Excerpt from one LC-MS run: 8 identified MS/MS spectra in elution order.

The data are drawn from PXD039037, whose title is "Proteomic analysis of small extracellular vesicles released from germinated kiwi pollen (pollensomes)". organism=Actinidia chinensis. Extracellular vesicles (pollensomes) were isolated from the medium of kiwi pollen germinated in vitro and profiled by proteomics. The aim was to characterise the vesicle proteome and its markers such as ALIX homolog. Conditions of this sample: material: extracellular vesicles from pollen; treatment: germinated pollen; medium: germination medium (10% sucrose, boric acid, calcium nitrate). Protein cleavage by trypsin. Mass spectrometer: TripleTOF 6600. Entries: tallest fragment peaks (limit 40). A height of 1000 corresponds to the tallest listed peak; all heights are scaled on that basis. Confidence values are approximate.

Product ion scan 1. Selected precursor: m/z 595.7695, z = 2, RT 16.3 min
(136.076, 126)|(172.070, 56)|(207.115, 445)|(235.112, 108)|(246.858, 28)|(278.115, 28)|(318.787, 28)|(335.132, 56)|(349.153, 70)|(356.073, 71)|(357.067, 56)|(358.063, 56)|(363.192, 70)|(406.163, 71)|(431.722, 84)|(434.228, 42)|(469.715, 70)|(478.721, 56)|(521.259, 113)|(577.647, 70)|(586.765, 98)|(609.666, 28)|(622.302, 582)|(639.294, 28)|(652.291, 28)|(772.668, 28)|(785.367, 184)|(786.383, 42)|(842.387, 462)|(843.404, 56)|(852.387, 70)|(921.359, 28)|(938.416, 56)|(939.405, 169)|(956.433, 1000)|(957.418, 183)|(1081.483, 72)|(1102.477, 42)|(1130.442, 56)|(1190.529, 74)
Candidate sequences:
  AYNGYTSASEK (prob. 99%)
Precursor mass error: -0.6 ppm | Species: Actinidia chinensis
Ion assignments:
(136.076, 126) <immonium Y>|(172.070, 56) <internal NG>|(207.115, 445) <a2>|(235.112, 108) <b2>|(246.858, 28) <none>|(278.115, 28) <internal YN>|(318.787, 28) <none>|(335.132, 56) <none>|(349.153, 70) <b3>|(356.073, 71) <none>|(357.067, 56) <none>|(358.063, 56) <none>|(363.192, 70) <y3>|(406.163, 71) <none>|(431.722, 84) <none>|(434.228, 42) <y4>|(469.715, 70) <y9-H2O++>|(478.721, 56) <y9++>|(521.259, 113) <y5>|(577.647, 70) <none>|(586.765, 98) <p-H2O++>|(609.666, 28) <none>|(622.302, 582) <y6>|(639.294, 28) <none>|(652.291, 28) <none>|(772.668, 28) <none>|(785.367, 184) <y7>|(786.383, 42) <none>|(842.387, 462) <y8>|(843.404, 56) <none>|(852.387, 70) <none>|(921.359, 28) <none>|(938.416, 56) <y9-H2O>|(939.405, 169) <y9-NH3>|(956.433, 1000) <y9>|(957.418, 183) <none>|(1081.483, 72) <none>|(1102.477, 42) <y10-NH3>|(1130.442, 56) <none>|(1190.529, 74) <p>

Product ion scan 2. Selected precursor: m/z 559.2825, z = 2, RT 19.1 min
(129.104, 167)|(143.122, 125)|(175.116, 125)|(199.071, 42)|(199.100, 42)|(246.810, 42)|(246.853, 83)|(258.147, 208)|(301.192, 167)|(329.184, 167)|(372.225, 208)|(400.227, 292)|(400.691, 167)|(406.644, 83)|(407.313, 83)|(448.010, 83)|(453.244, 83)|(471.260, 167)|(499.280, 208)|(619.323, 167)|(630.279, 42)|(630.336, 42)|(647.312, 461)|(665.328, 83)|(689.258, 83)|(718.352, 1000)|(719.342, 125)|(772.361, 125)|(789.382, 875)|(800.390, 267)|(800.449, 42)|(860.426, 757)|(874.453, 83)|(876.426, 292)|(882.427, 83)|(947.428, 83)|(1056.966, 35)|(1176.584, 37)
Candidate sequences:
  SGLAAAENAASR (prob. 90%)
Precursor mass error: -1.7 ppm | Species: Actinidia chinensis
Ion assignments:
(129.104, 167) <none>|(143.122, 125) <none>|(175.116, 125) <y1>|(199.071, 42) <none>|(199.100, 42) <none>|(246.810, 42) <none>|(246.853, 83) <none>|(258.147, 208) <b3>|(301.192, 167) <none>|(329.184, 167) <b4>|(372.225, 208) <a5>|(400.227, 292) <b5>|(400.691, 167) <none>|(406.644, 83) <none>|(407.313, 83) <none>|(448.010, 83) <none>|(453.244, 83) <b6-H2O>|(471.260, 167) <b6>|(499.280, 208) <none>|(619.323, 167) <none>|(630.279, 42) <y6-NH3>|(630.336, 42) <none>|(647.312, 461) <y6>|(665.328, 83) <none>|(689.258, 83) <none>|(718.352, 1000) <y7>|(719.342, 125) <none>|(772.361, 125) <y8-NH3>|(789.382, 875) <y8>|(800.390, 267) <none>|(800.449, 42) <none>|(860.426, 757) <y9>|(874.453, 83) <none>|(876.426, 292) <none>|(882.427, 83) <none>|(947.428, 83) <none>|(1056.966, 35) <none>|(1176.584, 37) <none>

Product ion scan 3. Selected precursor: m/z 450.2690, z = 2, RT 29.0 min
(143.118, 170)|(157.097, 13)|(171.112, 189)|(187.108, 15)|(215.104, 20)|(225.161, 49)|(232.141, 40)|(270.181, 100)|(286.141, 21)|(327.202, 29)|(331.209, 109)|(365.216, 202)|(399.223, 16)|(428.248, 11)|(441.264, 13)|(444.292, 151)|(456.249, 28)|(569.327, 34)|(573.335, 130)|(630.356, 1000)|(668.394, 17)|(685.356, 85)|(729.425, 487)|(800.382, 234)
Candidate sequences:
  GLVGEIVGR (prob. 99%)
Precursor mass error: -0.2 ppm
Ion assignments:
(143.118, 170) <a2>|(157.097, 13) <internal VG>|(171.112, 189) <b2>|(187.108, 15) <none>|(215.104, 20) <none>|(225.161, 49) <none>|(232.141, 40) <y2>|(270.181, 100) <b3>|(286.141, 21) <internal VGE>|(327.202, 29) <b4>|(331.209, 109) <y3>|(365.216, 202) <y7++>|(399.223, 16) <internal LVGE>|(428.248, 11) <a5>|(441.264, 13) <p-H2O++>|(444.292, 151) <y4>|(456.249, 28) <b5>|(569.327, 34) <b6>|(573.335, 130) <y5>|(630.356, 1000) <y6>|(668.394, 17) <b7>|(685.356, 85) <none>|(729.425, 487) <y7>|(800.382, 234) <none>

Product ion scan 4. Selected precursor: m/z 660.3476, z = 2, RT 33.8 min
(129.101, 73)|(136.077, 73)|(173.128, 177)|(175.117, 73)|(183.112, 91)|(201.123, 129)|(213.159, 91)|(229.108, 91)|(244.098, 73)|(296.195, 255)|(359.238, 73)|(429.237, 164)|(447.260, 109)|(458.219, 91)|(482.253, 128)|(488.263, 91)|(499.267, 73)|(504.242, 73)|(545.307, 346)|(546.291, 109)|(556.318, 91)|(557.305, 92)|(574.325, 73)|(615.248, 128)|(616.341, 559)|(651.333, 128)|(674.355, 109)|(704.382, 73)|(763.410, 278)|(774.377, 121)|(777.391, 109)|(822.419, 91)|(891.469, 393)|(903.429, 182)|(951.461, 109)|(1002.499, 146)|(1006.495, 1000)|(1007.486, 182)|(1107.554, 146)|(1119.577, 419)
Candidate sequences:
  VTIDQFAGEALR (prob. 99%)
Precursor mass error: -5.7 ppm | Species: Actinidia chinensis
Ion assignments:
(129.101, 73) <none>|(136.077, 73) <none>|(173.128, 177) <a2>|(175.117, 73) <y1>|(183.112, 91) <b2-H2O>|(201.123, 129) <b2>|(213.159, 91) <none>|(229.108, 91) <none>|(244.098, 73) <none>|(296.195, 255) <b3-H2O>|(359.238, 73) <y3>|(429.237, 164) <b4>|(447.260, 109) <none>|(458.219, 91) <none>|(482.253, 128) <none>|(488.263, 91) <none>|(499.267, 73) <none>|(504.242, 73) <internal IDQF>|(545.307, 346) <y5>|(546.291, 109) <none>|(556.318, 91) <none>|(557.305, 92) <none>|(574.325, 73) <none>|(615.248, 128) <none>|(616.341, 559) <y6>|(651.333, 128) <none>|(674.355, 109) <none>|(704.382, 73) <none>|(763.410, 278) <y7>|(774.377, 121) <none>|(777.391, 109) <none>|(822.419, 91) <none>|(891.469, 393) <y8>|(903.429, 182) <none>|(951.461, 109) <none>|(1002.499, 146) <none>|(1006.495, 1000) <y9>|(1007.486, 182) <none>|(1107.554, 146) <none>|(1119.577, 419) <y10>

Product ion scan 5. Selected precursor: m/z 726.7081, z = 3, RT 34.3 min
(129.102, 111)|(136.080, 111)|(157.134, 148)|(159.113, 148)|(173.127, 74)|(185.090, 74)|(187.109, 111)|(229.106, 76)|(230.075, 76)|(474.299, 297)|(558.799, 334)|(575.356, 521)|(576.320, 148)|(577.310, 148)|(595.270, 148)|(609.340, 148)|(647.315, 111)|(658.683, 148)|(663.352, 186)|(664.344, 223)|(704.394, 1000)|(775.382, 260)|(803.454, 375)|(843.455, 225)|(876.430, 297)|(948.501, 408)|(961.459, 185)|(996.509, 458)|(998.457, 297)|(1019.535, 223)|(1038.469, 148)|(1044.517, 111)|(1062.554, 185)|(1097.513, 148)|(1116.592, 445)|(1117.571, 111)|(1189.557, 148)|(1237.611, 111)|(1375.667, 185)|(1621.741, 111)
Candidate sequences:
  VSPTYHLYTPSEVETVISR (prob. 90%)
Precursor mass error: +0.9 ppm | Species: Actinidia chinensis
Ion assignments:
(129.102, 111) <none>|(136.080, 111) <none>|(157.134, 148) <none>|(159.113, 148) <a2>|(173.127, 74) <none>|(185.090, 74) <internal SP>|(187.109, 111) <b2>|(229.106, 76) <none>|(230.075, 76) <none>|(474.299, 297) <y4>|(558.799, 334) <y10++>|(575.356, 521) <y5>|(576.320, 148) <none>|(577.310, 148) <none>|(595.270, 148) <none>|(609.340, 148) <none>|(647.315, 111) <none>|(658.683, 148) <none>|(663.352, 186) <none>|(664.344, 223) <none>|(704.394, 1000) <y6>|(775.382, 260) <internal PTYHLY>|(803.454, 375) <y7>|(843.455, 225) <none>|(876.430, 297) <none>|(948.501, 408) <none>|(961.459, 185) <b8>|(996.509, 458) <y17++>|(998.457, 297) <none>|(1019.535, 223) <y9>|(1038.469, 148) <none>|(1044.517, 111) <b9-H2O>|(1062.554, 185) <none>|(1097.513, 148) <none>|(1116.592, 445) <y10>|(1117.571, 111) <none>|(1189.557, 148) <none>|(1237.611, 111) <none>|(1375.667, 185) <b12>|(1621.741, 111) <none>

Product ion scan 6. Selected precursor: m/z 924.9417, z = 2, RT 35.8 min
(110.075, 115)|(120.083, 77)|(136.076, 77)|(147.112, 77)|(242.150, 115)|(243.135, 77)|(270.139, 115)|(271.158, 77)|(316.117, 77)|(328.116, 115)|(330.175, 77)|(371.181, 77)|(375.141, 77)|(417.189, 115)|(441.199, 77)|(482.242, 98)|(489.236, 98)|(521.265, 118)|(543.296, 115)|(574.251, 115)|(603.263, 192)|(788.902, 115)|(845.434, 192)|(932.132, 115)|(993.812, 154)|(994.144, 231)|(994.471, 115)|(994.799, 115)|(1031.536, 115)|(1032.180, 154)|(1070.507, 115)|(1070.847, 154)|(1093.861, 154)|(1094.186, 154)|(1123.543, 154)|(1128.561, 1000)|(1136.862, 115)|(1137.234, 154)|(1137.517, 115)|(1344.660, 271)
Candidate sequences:
  IDFESEPWPNISESAK (prob. 90%)
Precursor mass error: +6.0 ppm
Ion assignments:
(110.075, 115) <none>|(120.083, 77) <immonium F>|(136.076, 77) <none>|(147.112, 77) <y1>|(242.150, 115) <none>|(243.135, 77) <none>|(270.139, 115) <none>|(271.158, 77) <none>|(316.117, 77) <none>|(328.116, 115) <none>|(330.175, 77) <none>|(371.181, 77) <none>|(375.141, 77) <none>|(417.189, 115) <none>|(441.199, 77) <none>|(482.242, 98) <none>|(489.236, 98) <none>|(521.265, 118) <y5>|(543.296, 115) <none>|(574.251, 115) <b5-H2O>|(603.263, 192) <none>|(788.902, 115) <none>|(845.434, 192) <y8>|(932.132, 115) <none>|(993.812, 154) <none>|(994.144, 231) <none>|(994.471, 115) <none>|(994.799, 115) <none>|(1031.536, 115) <y9>|(1032.180, 154) <none>|(1070.507, 115) <none>|(1070.847, 154) <none>|(1093.861, 154) <none>|(1094.186, 154) <none>|(1123.543, 154) <none>|(1128.561, 1000) <y10>|(1136.862, 115) <none>|(1137.234, 154) <none>|(1137.517, 115) <none>|(1344.660, 271) <y12>

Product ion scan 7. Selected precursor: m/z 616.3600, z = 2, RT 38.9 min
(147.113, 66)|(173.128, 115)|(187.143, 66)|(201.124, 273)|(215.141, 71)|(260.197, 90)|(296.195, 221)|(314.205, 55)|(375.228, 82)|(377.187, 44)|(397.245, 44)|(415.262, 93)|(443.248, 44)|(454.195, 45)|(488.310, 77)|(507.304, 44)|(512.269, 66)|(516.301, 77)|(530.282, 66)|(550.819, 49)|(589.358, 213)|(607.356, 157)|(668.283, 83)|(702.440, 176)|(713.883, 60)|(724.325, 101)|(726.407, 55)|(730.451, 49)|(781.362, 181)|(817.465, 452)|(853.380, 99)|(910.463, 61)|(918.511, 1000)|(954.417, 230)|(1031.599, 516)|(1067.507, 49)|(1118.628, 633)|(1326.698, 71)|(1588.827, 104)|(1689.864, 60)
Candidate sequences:
  LSLTDITIDIK (prob. 99%)
Precursor mass error: -1.4 ppm
Ion assignments:
(147.113, 66) <y1>|(173.128, 115) <a2>|(187.143, 66) <internal LT-CO>|(201.124, 273) <b2>|(215.141, 71) <internal LT>|(260.197, 90) <y2>|(296.195, 221) <b3-H2O>|(314.205, 55) <b3>|(375.228, 82) <y3>|(377.187, 44) <none>|(397.245, 44) <b4-H2O>|(415.262, 93) <b4>|(443.248, 44) <internal LTDI>|(454.195, 45) <none>|(488.310, 77) <y4>|(507.304, 44) <y9-H2O++>|(512.269, 66) <b5-H2O>|(516.301, 77) <y9++>|(530.282, 66) <b5>|(550.819, 49) <y10-H2O++>|(589.358, 213) <y5>|(607.356, 157) <p-H2O++>|(668.283, 83) <none>|(702.440, 176) <y6>|(713.883, 60) <none>|(724.325, 101) <none>|(726.407, 55) <b7-H2O>|(730.451, 49) <none>|(781.362, 181) <none>|(817.465, 452) <y7>|(853.380, 99) <none>|(910.463, 61) <none>|(918.511, 1000) <y8>|(954.417, 230) <none>|(1031.599, 516) <y9>|(1067.507, 49) <none>|(1118.628, 633) <y10>|(1326.698, 71) <none>|(1588.827, 104) <none>|(1689.864, 60) <none>
Another precursor seems to contribute: EAHGIC(cam)ILTEWDEFK [z=3] - 668.283 is b6, 724.325 is y5, 781.362 is b7, 954.417 is y7, 1067.507 is y8

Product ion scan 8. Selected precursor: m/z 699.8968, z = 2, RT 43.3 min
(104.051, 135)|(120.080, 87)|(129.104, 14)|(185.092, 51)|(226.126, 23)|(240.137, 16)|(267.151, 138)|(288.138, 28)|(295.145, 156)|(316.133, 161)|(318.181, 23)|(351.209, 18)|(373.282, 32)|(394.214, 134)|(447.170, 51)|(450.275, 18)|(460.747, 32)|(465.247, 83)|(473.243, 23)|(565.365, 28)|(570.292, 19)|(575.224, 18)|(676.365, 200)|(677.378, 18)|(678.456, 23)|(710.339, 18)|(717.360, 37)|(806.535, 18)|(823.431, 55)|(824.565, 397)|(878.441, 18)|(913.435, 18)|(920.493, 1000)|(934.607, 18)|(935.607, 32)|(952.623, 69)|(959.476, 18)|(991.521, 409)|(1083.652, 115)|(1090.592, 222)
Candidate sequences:
  (ac)-AAMMQPQIILLK (prob. 99%)
Precursor mass error: +1.1 ppm | Species: Actinidia chinensis
Ion assignments:
(104.051, 135) <immonium M>|(120.080, 87) <none>|(129.104, 14) <y1-H2O>|(185.092, 51) <b2>|(226.126, 23) <none>|(240.137, 16) <none>|(267.151, 138) <none>|(288.138, 28) <a3>|(295.145, 156) <none>|(316.133, 161) <b3>|(318.181, 23) <none>|(351.209, 18) <none>|(373.282, 32) <y3>|(394.214, 134) <none>|(447.170, 51) <b4>|(450.275, 18) <none>|(460.747, 32) <none>|(465.247, 83) <none>|(473.243, 23) <none>|(565.365, 28) <none>|(570.292, 19) <none>|(575.224, 18) <b5>|(676.365, 200) <none>|(677.378, 18) <none>|(678.456, 23) <internal PQIILL>|(710.339, 18) <none>|(717.360, 37) <none>|(806.535, 18) <none>|(823.431, 55) <none>|(824.565, 397) <y7>|(878.441, 18) <none>|(913.435, 18) <b8>|(920.493, 1000) <none>|(934.607, 18) <none>|(935.607, 32) <y8-NH3>|(952.623, 69) <y8>|(959.476, 18) <none>|(991.521, 409) <none>|(1083.652, 115) <y9>|(1090.592, 222) <none>